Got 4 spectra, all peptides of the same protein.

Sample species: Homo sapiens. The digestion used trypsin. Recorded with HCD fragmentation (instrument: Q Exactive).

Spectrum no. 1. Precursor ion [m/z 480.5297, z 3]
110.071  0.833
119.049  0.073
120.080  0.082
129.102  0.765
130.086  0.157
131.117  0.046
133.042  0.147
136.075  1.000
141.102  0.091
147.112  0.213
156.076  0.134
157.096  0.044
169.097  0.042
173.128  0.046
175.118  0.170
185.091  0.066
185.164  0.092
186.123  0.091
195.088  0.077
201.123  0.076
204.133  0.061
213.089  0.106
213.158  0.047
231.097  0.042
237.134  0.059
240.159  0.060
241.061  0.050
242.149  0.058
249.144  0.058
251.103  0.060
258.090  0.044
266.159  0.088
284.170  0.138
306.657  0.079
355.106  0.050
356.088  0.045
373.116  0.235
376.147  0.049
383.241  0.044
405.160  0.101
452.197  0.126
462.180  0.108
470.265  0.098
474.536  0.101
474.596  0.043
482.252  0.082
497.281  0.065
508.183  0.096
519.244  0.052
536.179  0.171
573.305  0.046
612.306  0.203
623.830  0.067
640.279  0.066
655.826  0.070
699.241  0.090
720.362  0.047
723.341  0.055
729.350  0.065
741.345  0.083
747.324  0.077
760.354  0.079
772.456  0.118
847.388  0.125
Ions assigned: 147.112 [y1 +K], 284.170 [y2 +H], 383.241 [y3 +V], 497.281 [y4 +N], 249.144 [y4 2+], 612.306 [y5 +N[Deamidated]], 306.657 [y5 2+], 741.345 [y6 +E], 640.279 [y10 2+], 258.090 [b2 +C[Carbamidomethyl]P], 373.116 [b3 +D], 536.179 [b4 +Y], 699.241 [b5 +Y], 129.102 [y1-H2O], 130.086 [y1-NH3], 266.159 [y2-H2O], 723.341 [y6-H2O], 355.106 [b3-H2O], 133.042 [a1], 508.183 [a4], 237.134 [VH internal], 376.147 [PDY internal], 110.071 [immonium H], 136.075 [immonium Y]
Ranking: {"C[Carbamidomethyl]PDYYEN[Deamidated]NVHK": "very likely"}

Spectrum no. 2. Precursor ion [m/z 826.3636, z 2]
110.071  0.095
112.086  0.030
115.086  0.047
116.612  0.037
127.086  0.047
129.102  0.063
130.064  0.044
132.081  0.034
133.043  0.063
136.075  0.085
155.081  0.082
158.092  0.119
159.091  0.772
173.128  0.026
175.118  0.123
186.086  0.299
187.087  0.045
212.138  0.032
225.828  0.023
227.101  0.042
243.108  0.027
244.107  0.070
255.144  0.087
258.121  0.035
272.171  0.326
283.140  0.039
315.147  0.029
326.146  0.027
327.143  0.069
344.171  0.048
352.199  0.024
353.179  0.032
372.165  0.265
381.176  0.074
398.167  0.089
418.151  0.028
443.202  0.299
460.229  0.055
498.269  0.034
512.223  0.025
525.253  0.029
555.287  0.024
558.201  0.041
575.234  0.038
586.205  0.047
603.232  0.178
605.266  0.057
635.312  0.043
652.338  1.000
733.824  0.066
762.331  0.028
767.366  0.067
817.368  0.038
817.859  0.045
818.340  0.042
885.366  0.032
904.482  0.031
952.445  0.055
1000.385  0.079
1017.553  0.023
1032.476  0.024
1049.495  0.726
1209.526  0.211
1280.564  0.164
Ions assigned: 175.118 [y1 +R], 272.171 [y2 +P], 498.269 [y4 +PE], 555.287 [y5 +G], 652.338 [y6 +P], 767.366 [y7 +D], 952.445 [y9 +GQ], 1049.495 [y10 +P], 525.253 [y10 2+], 1209.526 [y11 +C[Carbamidomethyl]], 605.266 [y11 2+], 1280.564 [y12 +A], 733.824 [y13 2+ +W], 762.331 [y14 2+ +G], 186.086 [b2 +[Carbamidomethyl]-AG], 372.165 [b3 +W], 443.202 [b4 +A], 603.232 [b5 +C[Carbamidomethyl]], 885.366 [b8 +PGQ], 1000.385 [b9 +D], 255.144 [y2-NH3], 635.312 [y6-NH3], 1032.476 [y10-NH3], 158.092 [a2], 344.171 [a3], 575.234 [a5], 817.859 [precursor-NH3 2+], 127.086 [PG-CO internal], 155.081 [PG internal], 227.101 [PE internal], 244.107 [GW internal], 258.121 [WA internal], 283.140 [PGQ internal], 381.176 [PGPE internal], 398.167 [PGQD internal], 418.151 [WAC[Carbamidomethyl] internal], 112.086 [immonium R-NH3], 133.043 [immonium C(cam)], 159.091 [immonium W], 187.087 [b2 13C]
Ranking: {"[Carbamidomethyl]-AGWAC[Carbamidomethyl]PGQDPGPEPR": "very likely"}

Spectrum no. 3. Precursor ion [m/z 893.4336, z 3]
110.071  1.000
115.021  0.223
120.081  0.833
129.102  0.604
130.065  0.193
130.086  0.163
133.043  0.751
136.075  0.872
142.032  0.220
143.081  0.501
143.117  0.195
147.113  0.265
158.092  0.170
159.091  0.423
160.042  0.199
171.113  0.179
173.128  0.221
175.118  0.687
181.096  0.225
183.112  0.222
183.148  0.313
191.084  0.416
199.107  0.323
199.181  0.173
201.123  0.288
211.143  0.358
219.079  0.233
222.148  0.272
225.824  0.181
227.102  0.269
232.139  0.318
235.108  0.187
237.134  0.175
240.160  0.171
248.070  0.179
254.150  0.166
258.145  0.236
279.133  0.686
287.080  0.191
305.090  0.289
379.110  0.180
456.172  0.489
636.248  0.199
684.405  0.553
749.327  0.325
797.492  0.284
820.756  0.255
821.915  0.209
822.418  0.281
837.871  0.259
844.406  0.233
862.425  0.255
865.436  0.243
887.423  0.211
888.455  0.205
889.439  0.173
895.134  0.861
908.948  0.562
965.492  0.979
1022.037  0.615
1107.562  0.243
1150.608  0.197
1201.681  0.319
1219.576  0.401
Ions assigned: 175.118 [y1 +R], 232.139 [y2 +G], 181.096 [y3 2+ +E], 684.405 [y6 +PIL], 797.492 [y7 +L], 821.915 [y14 2+], 865.436 [y15 2+ +S], 908.948 [y16 2+ +S], 965.492 [y17 2+ +I], 1022.037 [y18 2+ +I], 1150.608 [y21 2+ +SGL], 219.079 [b2 +SM], 379.110 [b3 +C[Carbamidomethyl]], 636.248 [b6 +SGL], 749.327 [b7 +I], 862.425 [b8 +I], 158.092 [y1-NH3], 844.406 [b8-H2O], 191.084 [a2], 887.423 [precursor-H2O 3+], 143.117 [GL-CO internal], 171.113 [GL internal], 173.128 [IS-CO internal], 183.112 [IS-H2O internal], 183.148 [LP-CO internal], 201.123 [IS internal], 211.143 [LP internal], 237.134 [HV internal], 248.070 [C[Carbamidomethyl]S internal], 258.145 [SGL internal], 287.080 [C[Carbamidomethyl]SG-H2O internal], 305.090 [C[Carbamidomethyl]SG internal], 110.071 [immonium H], 133.043 [immonium C(cam)], 136.075 [immonium Y], 822.418 [y14 2+ 13C]
Ranking: {"SMC[Carbamidomethyl]SGLIISSGYQC[Carbamidomethyl]THVLPILEGR": "near certain"}

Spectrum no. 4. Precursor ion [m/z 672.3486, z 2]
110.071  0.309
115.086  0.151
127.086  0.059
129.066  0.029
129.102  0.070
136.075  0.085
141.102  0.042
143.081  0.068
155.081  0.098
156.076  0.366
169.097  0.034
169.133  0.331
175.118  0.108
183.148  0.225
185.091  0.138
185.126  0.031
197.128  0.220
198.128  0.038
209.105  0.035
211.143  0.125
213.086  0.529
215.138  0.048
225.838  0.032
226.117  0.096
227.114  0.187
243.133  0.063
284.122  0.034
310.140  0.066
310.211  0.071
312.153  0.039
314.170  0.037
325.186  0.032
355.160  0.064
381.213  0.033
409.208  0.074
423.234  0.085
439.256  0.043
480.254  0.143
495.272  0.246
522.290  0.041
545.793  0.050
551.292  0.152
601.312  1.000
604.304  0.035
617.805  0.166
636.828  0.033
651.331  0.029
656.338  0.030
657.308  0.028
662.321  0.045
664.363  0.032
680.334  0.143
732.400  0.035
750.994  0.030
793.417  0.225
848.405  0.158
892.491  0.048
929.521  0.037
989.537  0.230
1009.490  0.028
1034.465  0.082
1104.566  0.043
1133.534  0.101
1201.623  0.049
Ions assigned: 156.076 [y1 +H], 227.114 [y2 +A], 423.234 [y4 +PV], 480.254 [y5 +G], 680.334 [y7 +EA], 892.491 [y9 +VL], 989.537 [y10 +P], 495.272 [y10 2+], 1104.566 [y11 +D], 1201.623 [y12 +P], 601.312 [y12 2+], 636.828 [y13 2+ +A], 143.081 [b2 +AA], 355.160 [b4 +PD], 664.363 [b7 +PVL], 209.105 [y2-H2O], 662.321 [y7-H2O], 115.086 [a2], 127.086 [GP-CO internal], 129.066 [AG internal], 141.102 [AP-CO internal], 155.081 [GP internal], 169.097 [AP internal], 169.133 [PV-CO internal], 185.091 [PD-CO internal], 197.128 [PV internal], 213.086 [PD internal], 215.138 [LE-CO internal], 226.117 [AGP internal], 243.133 [LE internal], 284.122 [APD internal], 310.140 [PDP internal], 310.211 [PVL internal], 312.153 [DPV internal], 314.170 [LEA internal], 325.186 [AGPV internal], 409.208 [PDPV internal], 439.256 [PVLE internal], 522.290 [PDPVL internal], 651.331 [PDPVLE internal], 110.071 [immonium H]
Ranking: {"AAPDPVLEAGPVAH": "near certain"}

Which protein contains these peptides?
Actin-related protein 5 (ACTR5, Q9H9F9).

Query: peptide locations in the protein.
AAPDPVLEAGPVAH (13-26), AGWACPGQDPGPEPR (44-58), SMCSGLIISSGYQCTHVLPILEGR (179-202), CPDYYENNVHK (265-275).

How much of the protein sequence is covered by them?
Coverage: 64 of 607 residues, 11%.